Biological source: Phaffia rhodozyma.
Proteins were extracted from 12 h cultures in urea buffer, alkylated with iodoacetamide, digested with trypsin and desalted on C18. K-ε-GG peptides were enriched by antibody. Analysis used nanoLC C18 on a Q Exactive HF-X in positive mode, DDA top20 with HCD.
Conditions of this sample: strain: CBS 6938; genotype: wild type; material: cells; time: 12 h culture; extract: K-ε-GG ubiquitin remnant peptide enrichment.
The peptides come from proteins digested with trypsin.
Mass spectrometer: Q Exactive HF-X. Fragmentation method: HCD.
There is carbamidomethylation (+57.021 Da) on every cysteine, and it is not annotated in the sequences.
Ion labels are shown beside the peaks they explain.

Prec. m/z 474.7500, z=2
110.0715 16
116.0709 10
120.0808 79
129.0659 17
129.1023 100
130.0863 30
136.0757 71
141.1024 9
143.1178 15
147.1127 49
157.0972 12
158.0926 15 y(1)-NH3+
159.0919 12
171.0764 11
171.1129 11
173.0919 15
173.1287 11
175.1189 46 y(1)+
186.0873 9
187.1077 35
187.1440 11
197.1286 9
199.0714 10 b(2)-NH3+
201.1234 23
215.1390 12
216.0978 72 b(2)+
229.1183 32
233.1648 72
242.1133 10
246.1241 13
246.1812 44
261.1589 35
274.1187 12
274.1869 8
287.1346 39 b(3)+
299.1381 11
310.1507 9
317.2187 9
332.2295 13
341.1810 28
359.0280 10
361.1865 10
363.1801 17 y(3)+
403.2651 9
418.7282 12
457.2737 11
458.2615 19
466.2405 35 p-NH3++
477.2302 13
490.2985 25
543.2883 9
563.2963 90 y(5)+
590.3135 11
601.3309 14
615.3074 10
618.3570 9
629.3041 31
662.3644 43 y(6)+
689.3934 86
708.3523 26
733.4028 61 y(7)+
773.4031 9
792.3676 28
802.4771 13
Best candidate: TNAVSLGMR
Posterior probability: 98%
PTMs: none | Molecular formula: C38H69N13O13S | Calculated monoisotopic mass: 947.4859 Da | Precursor error: -0.4 ppm | Explained intensity: 26% | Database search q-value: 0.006 | Source protein: RTA-like protein (A0A0F7SMH4) | Taxon: Phaffia rhodozyma | Observed mass: 947.485 Da